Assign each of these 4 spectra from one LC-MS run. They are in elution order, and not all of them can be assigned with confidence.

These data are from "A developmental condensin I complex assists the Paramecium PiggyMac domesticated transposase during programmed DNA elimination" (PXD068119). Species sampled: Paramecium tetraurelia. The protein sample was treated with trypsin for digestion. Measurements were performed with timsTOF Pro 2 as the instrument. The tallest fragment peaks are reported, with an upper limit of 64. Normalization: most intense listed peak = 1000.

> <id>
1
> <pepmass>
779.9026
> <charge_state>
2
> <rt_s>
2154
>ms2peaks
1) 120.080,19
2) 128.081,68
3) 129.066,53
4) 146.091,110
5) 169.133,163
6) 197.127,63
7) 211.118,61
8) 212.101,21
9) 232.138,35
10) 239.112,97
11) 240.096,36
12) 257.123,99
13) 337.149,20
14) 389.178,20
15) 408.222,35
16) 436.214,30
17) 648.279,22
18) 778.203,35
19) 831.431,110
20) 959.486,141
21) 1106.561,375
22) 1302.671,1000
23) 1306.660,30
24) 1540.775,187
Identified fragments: -
First choice: no confident match
Observed mass: 1557.791 Da

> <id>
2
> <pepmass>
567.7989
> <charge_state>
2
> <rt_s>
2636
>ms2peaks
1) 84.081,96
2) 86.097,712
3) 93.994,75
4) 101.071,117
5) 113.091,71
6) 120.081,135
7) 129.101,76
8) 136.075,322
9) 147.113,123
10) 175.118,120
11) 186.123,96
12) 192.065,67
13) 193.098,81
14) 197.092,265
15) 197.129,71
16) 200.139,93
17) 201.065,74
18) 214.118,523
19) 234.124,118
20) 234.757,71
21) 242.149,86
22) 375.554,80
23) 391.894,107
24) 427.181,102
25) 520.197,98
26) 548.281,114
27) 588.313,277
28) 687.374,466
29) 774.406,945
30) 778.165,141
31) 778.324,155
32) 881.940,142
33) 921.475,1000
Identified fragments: 175.118 = y1 | 588.313 = y4 | 687.374 = y5 | 774.406 = y6 | 921.475 = y7 | 214.118 = b2 | 197.092 = b2-NH3 | 186.123 = a2 | 242.149 = int QI | 86.097 = imm(L/I) | 101.071 = imm(Q) | 120.081 = imm(F)
First choice: VNFSVD(cam)QIR
Estimated probability: 0.70
Observed mass: 1133.583 Da

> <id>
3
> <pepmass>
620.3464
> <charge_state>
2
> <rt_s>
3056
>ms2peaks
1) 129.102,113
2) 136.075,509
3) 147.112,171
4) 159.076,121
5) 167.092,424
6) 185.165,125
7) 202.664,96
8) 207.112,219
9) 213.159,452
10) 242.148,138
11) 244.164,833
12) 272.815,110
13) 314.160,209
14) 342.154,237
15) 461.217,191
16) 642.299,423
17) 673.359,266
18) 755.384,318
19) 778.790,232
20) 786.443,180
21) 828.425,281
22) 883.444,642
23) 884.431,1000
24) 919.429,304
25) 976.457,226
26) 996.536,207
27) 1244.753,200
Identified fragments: 147.112 = y1 | 244.164 = y2 | 342.154 = b2 | 755.384 = b6 | 883.444 = b7 | 996.536 = b8 | 129.102 = y1-H2O | 167.092 = a1 | 314.160 = a2
First choice: H(cam)FLNSVQLPK
Estimated probability: 0.60
Alternatives: (cam)-HFLNSVQLPK - 0.15
Observed mass: 1238.678 Da

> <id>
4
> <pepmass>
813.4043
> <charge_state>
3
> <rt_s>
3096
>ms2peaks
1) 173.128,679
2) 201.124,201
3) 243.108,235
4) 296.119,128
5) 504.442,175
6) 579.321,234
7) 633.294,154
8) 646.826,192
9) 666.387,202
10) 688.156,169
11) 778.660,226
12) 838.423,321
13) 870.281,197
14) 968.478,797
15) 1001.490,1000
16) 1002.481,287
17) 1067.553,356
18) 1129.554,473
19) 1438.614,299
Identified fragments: 666.387 = y6 | 838.423 = y7 | 1001.490 = y8 | 1129.554 = y9 | 201.124 = b2 | 579.321 = b5 | 968.478 = b8 | 1067.553 = b9 | 646.826 = b11-NH3++ | 173.128 = a2 | 243.108 = int NQ
First choice: TVLQHPEYVNQQYD(cam)TSFIAK
Estimated probability: 0.40
Observed mass: 2437.191 Da